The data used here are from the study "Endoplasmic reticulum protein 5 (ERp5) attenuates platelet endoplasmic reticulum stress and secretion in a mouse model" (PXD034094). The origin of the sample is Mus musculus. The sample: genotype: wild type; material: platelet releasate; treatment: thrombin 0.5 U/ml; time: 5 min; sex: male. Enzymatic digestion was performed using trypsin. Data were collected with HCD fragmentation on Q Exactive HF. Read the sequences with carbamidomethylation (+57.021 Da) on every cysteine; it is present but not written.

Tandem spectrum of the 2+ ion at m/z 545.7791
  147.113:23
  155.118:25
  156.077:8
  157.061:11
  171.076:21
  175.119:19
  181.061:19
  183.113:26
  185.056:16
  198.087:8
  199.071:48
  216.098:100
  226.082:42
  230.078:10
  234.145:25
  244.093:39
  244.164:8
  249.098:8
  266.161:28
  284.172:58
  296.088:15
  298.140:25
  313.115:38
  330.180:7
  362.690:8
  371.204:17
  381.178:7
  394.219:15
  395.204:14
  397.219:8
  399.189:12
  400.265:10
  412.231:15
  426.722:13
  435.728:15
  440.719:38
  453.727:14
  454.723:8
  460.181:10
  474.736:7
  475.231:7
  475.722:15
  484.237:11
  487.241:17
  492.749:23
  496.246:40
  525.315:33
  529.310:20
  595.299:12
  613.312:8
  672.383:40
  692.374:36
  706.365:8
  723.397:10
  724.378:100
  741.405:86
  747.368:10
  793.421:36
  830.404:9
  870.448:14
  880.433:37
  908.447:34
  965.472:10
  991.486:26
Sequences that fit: none found
Precursor neutral mass: 1089.544 Da